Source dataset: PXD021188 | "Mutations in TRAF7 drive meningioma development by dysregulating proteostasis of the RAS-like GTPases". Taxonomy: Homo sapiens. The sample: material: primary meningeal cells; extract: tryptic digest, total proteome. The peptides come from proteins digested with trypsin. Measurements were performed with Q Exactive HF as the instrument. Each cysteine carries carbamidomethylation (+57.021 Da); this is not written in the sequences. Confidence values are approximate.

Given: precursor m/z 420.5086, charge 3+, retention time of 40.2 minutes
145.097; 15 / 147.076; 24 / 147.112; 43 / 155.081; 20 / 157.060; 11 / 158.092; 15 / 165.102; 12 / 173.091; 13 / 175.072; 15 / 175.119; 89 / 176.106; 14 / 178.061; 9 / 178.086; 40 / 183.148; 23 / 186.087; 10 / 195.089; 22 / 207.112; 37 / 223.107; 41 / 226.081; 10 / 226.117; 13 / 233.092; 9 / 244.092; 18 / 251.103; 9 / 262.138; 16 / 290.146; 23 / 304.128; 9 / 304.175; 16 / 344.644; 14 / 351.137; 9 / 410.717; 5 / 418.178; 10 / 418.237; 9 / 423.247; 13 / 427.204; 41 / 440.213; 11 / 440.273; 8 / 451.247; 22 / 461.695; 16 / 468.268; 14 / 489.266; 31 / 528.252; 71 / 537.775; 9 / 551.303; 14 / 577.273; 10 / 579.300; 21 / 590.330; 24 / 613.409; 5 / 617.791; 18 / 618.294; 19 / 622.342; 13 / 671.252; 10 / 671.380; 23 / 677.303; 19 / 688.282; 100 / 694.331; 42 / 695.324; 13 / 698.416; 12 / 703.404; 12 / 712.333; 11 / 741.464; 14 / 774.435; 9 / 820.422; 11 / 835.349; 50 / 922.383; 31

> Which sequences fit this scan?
{"YSSSFCTHDR": "secure"}

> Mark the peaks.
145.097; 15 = none / 147.076; 24 = none / 147.112; 43 = none / 155.081; 20 = none / 157.060; 11 = none / 158.092; 15 = y1-NH3 / 165.102; 12 = none / 173.091; 13 = none / 175.072; 15 = none / 175.119; 89 = y1 / 176.106; 14 = none / 178.061; 9 = none / 178.086; 40 = none / 183.148; 23 = none / 186.087; 10 = none / 195.089; 22 = none / 207.112; 37 = none / 223.107; 41 = a2 / 226.081; 10 = none / 226.117; 13 = none / 233.092; 9 = b2-H2O / 244.092; 18 = none / 251.103; 9 = b2 / 262.138; 16 = none / 290.146; 23 = y2 / 304.128; 9 = none / 304.175; 16 = none / 344.644; 14 = y5^2+ / 351.137; 9 = none / 410.717; 5 = none / 418.178; 10 = y6^2+ / 418.237; 9 = none / 423.247; 13 = none / 427.204; 41 = y3 / 440.213; 11 = none / 440.273; 8 = none / 451.247; 22 = none / 461.695; 16 = y7^2+ / 468.268; 14 = none / 489.266; 31 = none / 528.252; 71 = y4 / 537.775; 9 = none / 551.303; 14 = none / 577.273; 10 = none / 579.300; 21 = none / 590.330; 24 = none / 613.409; 5 = none / 617.791; 18 = none / 618.294; 19 = none / 622.342; 13 = none / 671.252; 10 = y5-NH3 / 671.380; 23 = none / 677.303; 19 = none / 688.282; 100 = y5 / 694.331; 42 = none / 695.324; 13 = none / 698.416; 12 = none / 703.404; 12 = none / 712.333; 11 = none / 741.464; 14 = none / 774.435; 9 = none / 820.422; 11 = none / 835.349; 50 = y6 / 922.383; 31 = y7

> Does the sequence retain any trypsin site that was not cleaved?
None.

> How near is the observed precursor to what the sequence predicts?
Since the calculated m/z is 420.5085, the error works out to +0.2 ppm.